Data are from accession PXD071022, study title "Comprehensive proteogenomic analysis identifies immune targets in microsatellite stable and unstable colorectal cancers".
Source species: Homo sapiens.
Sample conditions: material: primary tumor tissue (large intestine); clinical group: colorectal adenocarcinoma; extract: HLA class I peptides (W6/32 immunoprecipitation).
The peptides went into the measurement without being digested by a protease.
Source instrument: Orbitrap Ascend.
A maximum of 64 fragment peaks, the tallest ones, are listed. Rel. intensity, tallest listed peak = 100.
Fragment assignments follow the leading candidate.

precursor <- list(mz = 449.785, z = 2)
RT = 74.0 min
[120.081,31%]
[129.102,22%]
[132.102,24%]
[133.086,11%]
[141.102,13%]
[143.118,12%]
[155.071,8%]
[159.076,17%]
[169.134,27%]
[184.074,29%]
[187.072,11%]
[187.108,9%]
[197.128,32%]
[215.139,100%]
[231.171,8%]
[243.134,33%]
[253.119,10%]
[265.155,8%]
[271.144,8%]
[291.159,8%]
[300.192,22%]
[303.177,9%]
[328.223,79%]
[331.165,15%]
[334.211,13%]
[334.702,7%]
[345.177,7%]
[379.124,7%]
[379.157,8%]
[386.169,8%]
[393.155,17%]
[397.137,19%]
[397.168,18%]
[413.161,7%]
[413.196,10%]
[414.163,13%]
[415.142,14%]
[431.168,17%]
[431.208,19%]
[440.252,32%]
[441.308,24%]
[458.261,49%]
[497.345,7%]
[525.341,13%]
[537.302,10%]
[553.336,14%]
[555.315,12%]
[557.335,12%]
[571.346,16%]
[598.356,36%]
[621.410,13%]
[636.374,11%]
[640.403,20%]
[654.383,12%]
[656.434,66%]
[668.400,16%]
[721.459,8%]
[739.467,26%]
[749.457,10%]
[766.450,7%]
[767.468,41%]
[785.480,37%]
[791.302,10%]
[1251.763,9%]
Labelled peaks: y1 (132.102), y2 (231.171), y3 (328.223), y4 (441.308), y6 (656.434), y7 (785.480), b2 (243.134), b4 (458.261), b5 (571.346), b6 (668.400), b6++ (334.702), b7 (767.468), b4-H2O (440.252), b5-H2O (553.336), b7-H2O (749.457), a2 (215.139), a6 (640.403), a7 (739.467), int. PV-CO (169.134), int. PV (197.128), int. ESK (345.177)
ID: IESKLPVI
Confidence in the match: 50%
Other candidates: IESKLPVL [50%]
The I/L forms fit the peaks equally well.